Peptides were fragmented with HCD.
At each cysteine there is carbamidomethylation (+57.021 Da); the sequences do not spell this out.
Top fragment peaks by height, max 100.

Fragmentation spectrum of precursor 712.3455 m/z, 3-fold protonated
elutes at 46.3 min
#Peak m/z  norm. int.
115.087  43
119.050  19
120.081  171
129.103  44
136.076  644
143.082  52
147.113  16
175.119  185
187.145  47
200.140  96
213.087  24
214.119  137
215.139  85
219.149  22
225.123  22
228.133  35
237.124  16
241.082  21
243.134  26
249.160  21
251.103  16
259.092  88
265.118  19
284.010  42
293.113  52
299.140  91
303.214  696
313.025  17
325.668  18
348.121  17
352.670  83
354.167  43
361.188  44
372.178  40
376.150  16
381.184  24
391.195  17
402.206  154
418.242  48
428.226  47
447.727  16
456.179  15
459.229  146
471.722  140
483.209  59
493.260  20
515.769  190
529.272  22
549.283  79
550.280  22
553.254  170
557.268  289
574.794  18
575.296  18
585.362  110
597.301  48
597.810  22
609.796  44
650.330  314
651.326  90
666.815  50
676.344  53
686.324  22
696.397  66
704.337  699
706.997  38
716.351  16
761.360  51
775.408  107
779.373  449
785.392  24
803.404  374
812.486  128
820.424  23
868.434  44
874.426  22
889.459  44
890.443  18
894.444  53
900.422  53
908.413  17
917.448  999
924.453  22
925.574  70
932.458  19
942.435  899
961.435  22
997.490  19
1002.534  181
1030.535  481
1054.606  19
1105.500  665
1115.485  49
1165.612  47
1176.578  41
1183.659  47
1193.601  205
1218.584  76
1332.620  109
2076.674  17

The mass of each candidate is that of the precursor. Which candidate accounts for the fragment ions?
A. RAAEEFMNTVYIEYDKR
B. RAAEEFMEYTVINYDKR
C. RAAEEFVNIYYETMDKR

C fits best.

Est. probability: 0.99
What each peak is: 175.119: y1, 303.214: y2, 418.242: y3, 549.283: y4, 650.330: y5, 325.668: y5 2+, 779.373: y6, 942.435: y7, 471.722: y7 2+, 1105.500: y8, 553.254: y8 2+, 1218.584: y9, 609.796: y9 2+, 1332.620: y10, 666.815: y10 2+, 716.351: y11 2+, 428.226: b4, 557.268: b5, 704.337: b6, 352.670: b6 2+, 803.404: b7, 402.206: b7 2+, 917.448: b8, 459.229: b8 2+, 1030.535: b9, 515.769: b9 2+, 1193.601: b10, 597.301: b10 2+, 761.360: y6-H2O, 381.184: y6-H2O 2+, 686.324: b6-H2O, 785.392: b7-H2O, 900.422: b8-NH3, 1176.578: b10-NH3, 529.272: a5, 676.344: a6, 775.408: a7, 889.459: a8, 1002.534: a9, 115.087: internal AA-CO, 143.082: internal AA, 200.140: internal NI-CO, 214.119: internal VN, 228.133: internal NI, 241.082: internal EE-H2O, 259.092: internal EE, 265.118: internal YE-CO, 293.113: internal YE, 348.121: internal TMD, 361.188: internal FVN, 391.195: internal NIY, 456.179: internal YYE, 120.081: immonium F, 136.076: immonium Y